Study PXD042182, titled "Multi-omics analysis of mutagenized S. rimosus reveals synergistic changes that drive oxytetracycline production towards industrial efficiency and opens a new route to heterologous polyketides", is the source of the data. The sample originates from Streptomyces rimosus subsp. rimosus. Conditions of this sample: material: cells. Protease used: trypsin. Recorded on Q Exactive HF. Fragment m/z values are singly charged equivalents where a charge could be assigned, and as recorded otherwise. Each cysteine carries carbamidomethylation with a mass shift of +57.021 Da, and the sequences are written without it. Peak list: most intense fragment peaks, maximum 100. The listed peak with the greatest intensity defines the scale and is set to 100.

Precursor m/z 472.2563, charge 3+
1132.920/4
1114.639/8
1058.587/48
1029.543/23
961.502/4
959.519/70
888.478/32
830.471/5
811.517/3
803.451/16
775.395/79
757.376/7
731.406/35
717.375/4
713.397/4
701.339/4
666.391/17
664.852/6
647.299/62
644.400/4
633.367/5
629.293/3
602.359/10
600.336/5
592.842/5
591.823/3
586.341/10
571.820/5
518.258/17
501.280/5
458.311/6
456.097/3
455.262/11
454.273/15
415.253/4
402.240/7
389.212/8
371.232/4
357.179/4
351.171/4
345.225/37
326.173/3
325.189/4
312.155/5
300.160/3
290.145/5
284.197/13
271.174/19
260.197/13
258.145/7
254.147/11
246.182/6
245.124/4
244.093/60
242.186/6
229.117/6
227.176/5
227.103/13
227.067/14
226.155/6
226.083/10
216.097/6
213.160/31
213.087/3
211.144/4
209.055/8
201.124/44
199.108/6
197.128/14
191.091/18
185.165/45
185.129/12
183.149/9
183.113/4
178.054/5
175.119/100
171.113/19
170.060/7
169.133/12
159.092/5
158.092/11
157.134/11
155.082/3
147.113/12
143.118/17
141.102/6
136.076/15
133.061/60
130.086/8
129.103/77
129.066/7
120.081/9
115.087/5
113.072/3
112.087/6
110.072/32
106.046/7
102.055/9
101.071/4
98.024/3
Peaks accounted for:
175.119 y1
775.395 y6
959.519 y8
647.299 y5
244.093 b2
1058.587 y9
888.478 y7
518.258 y4
227.067 b2-NH3
284.197 int. IVA
158.092 y1-NH3
226.083 b2-H2O
586.341 y10^2+
102.055 immonium E
389.212 y3
757.376 y6-H2O
112.087 immonium R-NH3
216.097 a2
290.145 y2
101.071 immonium Q
357.179 b3
371.232 int. LKE
629.293 y5-H2O
Putative peptide: DQIVALKEEVDR 99%
Modifications: none | Formula: C60H103N17O22 | Bonds covered: 10 of 11 | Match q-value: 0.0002 | Protein: AAA ATPase forming ring-shaped complexes (arc, A0ABY3ZAC1) | Protein positions: 79-90 | Protein's organism: Streptomyces rimosus | Precursor neutral mass: 1413.747 Da